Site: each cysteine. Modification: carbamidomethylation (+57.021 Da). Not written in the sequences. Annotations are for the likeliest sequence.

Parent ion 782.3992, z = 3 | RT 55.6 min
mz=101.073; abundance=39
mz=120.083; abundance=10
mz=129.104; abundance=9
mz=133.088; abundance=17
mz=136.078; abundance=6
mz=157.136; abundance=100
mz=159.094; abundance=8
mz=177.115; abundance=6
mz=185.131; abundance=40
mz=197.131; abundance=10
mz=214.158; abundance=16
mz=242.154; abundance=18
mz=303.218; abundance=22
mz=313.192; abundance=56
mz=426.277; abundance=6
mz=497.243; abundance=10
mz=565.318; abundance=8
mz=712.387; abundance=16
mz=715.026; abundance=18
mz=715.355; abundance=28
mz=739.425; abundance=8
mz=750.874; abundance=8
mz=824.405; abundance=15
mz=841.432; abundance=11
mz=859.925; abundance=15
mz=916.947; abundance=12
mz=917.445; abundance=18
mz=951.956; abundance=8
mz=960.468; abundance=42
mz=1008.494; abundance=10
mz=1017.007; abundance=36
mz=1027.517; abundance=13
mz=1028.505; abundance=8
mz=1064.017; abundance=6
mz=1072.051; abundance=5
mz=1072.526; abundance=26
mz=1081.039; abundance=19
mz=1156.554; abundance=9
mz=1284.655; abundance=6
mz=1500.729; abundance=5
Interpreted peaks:
101.07 → imm. Q
120.08 → imm. F
129.10 → y1-H2O
157.14 → a2
159.09 → imm. W
185.13 → b2
214.16 → IQ-CO internal
242.15 → IQ internal
303.22 → y2
313.19 → b3
426.28 → b4
565.32 → y4
712.39 → y5
750.87 → y11(2+)
824.41 → y12(2+)
841.43 → y6
859.93 → y13(2+)
916.95 → y14(2+)
917.45 → y14(2+) iso1
951.96 → y15-NH3(2+)
960.47 → y15(2+)
1008.49 → y16-NH3(2+)
1017.01 → y16(2+)
1027.52 → y7
1072.53 → y17-NH3(2+)
1081.04 → y17(2+)
1156.55 → y8
1284.66 → y9
1500.73 → y11
Proposed sequence: AIQLSNAFTDKEWEFFDRK
Estimated probability: 99%
Precursor mass error: +11.5 ppm | Order taken from the database: A1-I2, T9-D10, F16-D17, R18-K19

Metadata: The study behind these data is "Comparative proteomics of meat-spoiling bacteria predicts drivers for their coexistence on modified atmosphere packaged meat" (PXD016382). Experimental condition: material: bacterial cells; medium: meat simulation medium; time: exponential growth phase. Protein cleavage by trypsin. Peptides were fragmented with HCD and the spectra were recorded on Q Exactive HF-X.